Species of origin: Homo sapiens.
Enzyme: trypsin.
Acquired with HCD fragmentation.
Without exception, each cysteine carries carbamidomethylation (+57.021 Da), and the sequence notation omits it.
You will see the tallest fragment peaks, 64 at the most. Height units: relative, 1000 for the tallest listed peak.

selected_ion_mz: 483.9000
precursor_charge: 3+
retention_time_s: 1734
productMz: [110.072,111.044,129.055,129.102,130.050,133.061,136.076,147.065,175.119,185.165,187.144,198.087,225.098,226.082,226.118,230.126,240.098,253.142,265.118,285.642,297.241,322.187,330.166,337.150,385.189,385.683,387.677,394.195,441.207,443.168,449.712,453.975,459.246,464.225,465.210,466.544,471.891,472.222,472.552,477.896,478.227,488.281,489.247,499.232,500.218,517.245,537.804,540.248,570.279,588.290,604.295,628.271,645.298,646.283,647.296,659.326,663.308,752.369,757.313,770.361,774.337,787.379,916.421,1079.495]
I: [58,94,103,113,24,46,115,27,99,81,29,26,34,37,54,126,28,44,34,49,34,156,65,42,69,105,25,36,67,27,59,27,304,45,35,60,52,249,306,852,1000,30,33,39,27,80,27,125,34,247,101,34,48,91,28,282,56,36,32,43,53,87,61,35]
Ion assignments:
m/z 110.072: imm H
m/z 136.076: imm Y
m/z 175.119: y1
m/z 225.098: b2-18
m/z 226.082: b2-17
m/z 230.126: y3^2
m/z 285.642: y4-18^2
m/z 322.187: y2
m/z 330.166: y5^2
m/z 385.189: y6-18^2
m/z 385.683: y6-17^2
m/z 387.677: b6-17^2
m/z 394.195: y6^2
m/z 449.712: y7-18^2
m/z 459.246: y3
m/z 477.896: precursor-18^3
m/z 478.227: precursor-17^3
m/z 517.245: b4-17
m/z 540.248: y8^2
m/z 570.279: y4-18
m/z 588.290: y4
m/z 604.295: y9^2
m/z 645.298: b5-18
m/z 646.283: b5-17
m/z 659.326: y5
m/z 663.308: b5
m/z 770.361: y6-17
m/z 774.337: b6-17
m/z 787.379: y6
m/z 916.421: y7
m/z 1079.495: y8
First choice: QNKYEQAEHFR
Match confidence: near certain
Alternative assignments: -
Modifications: none; Chemical formula: C63H92N20O20; Protein match: Nephrocystin-3 (NPHP3, Q7Z494); Organism: Homo sapiens; Observed mass: 1448.678 Da; Order not fixed by the main ion series: Q1-N2